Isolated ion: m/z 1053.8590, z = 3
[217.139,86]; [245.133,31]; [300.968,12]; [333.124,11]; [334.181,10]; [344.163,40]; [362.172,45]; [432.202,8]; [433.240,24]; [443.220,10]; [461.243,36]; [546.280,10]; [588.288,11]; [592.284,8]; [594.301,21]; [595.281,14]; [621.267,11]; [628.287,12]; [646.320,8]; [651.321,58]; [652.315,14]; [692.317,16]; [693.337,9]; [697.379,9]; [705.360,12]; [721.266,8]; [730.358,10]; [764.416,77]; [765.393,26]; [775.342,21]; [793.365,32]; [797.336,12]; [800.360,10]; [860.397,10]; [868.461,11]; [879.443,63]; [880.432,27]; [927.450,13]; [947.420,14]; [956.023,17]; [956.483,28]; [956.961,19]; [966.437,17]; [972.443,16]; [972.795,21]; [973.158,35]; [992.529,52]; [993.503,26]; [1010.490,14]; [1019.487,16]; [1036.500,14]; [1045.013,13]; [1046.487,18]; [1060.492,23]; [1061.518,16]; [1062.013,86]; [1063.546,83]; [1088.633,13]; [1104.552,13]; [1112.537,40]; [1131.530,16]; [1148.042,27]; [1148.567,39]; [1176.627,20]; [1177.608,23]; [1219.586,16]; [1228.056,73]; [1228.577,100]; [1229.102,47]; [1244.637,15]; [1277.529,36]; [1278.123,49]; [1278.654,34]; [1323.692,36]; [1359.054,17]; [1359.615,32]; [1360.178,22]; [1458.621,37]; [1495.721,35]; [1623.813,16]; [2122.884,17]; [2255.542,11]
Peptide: MLPTYVC(+57.02)ATPDGTEKGDFLALDLGGTNFR, 90%
Precursor error: +15.8 ppm
Matched intensity: 36%
Cleavages seen: 12 of 28
Protein: Hexokinase-2 (HK2, P52789)
Position in protein: 511-539
Order taken from the database: M1-L2, P3-V6, C7-A8, P10-D17, G25-R29
Fragment matches: 217.139: a2, 1062.013: y20++, 1063.546: y10, 764.416: y7, 879.443: y8, 651.321: y6, 992.529: y9, 362.172: int PTY, 1112.537: y21++, 1323.692: y12, 245.133: b2, 594.301: y5, 1176.627: y11, 1219.586: y23-NH3++, 1019.487: b9-H2O, 705.360: b6, 588.288: b5-H2O, 621.267: int PTYVC(+57.02), 333.124: int C(+57.02)AT

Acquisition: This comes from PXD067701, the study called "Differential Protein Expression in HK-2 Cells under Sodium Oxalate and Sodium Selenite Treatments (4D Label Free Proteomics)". The analysed material came from Homo sapiens. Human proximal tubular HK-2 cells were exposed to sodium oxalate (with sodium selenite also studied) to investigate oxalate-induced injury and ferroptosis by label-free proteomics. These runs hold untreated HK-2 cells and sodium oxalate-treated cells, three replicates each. Experimental condition: strain: HK-2; material: cells. Proteolytic enzyme: trypsin. MS instrument: Q Exactive | fragmentation: HCD.